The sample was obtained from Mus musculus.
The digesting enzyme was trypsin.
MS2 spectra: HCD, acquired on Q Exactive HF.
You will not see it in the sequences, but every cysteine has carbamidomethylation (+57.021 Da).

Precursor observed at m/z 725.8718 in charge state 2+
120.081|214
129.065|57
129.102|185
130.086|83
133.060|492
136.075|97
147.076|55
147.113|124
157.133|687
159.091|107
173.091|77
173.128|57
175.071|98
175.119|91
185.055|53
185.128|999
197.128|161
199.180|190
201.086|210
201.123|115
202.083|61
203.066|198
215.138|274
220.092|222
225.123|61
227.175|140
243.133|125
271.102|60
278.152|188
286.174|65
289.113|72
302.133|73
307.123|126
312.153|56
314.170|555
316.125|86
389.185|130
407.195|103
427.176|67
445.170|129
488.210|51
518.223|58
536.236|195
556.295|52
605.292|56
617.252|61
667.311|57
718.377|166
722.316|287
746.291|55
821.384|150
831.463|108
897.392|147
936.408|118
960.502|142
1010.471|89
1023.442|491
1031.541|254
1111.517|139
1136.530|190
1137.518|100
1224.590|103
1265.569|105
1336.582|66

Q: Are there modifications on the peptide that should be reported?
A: None.

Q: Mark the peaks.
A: y1 +N at 133.060 | y2 +S at 220.092 | y3 +S at 307.123 | b5 at 605.292 | b6 +I at 718.377 | b7 +L at 831.463 | b8 +E at 960.502 | b9 +A at 1031.541 | y2-18 at 202.083 | y2-17 at 203.066 | y3-18 at 289.113 | int(AEI) at 314.170 | F immonium at 120.081

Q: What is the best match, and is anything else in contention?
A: KFEAEILEAISSN
Posterior probability: 99%

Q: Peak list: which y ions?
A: y1, y2 and y3.

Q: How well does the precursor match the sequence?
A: The theoretical m/z is 725.8748, which gives an error of -4.2 ppm.